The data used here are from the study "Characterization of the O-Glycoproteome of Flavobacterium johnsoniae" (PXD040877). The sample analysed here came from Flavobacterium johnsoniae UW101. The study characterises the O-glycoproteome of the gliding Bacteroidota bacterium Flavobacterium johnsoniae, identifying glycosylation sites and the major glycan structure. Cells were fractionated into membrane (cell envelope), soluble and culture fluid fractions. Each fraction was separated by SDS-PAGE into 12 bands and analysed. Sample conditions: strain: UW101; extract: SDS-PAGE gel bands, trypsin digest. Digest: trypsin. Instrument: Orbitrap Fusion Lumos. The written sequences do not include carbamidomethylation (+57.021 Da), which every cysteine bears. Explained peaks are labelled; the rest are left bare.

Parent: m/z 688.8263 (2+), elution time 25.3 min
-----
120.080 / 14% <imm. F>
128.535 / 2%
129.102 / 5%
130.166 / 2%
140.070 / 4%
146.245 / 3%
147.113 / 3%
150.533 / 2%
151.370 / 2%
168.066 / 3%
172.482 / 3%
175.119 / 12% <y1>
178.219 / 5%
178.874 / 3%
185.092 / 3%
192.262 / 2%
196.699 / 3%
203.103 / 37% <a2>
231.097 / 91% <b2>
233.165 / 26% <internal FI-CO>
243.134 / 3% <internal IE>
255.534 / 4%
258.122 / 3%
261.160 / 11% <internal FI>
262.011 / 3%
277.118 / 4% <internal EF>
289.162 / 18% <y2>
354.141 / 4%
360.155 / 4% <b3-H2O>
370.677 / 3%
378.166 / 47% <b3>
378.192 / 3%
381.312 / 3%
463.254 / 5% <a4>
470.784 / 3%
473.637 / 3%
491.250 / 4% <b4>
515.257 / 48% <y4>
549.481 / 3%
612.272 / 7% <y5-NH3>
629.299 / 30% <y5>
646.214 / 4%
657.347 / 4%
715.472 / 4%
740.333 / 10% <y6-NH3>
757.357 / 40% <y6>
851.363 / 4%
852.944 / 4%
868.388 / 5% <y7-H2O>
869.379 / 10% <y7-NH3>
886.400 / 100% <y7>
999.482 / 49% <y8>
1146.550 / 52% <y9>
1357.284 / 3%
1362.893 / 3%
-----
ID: TEFIEQNPENR
ID confidence: 99%
Monoisotopic mass: 1375.6368 Da
Precursor error: +0.9 ppm
Explained intensity: 85%
Cleavages seen: 8 of 10
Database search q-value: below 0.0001
Protein: Proprotein convertase, P (Fjoh_0798, A5FLU4)
Location: 138-148
Order not fixed by the main ion series: T1-E2, P8-E9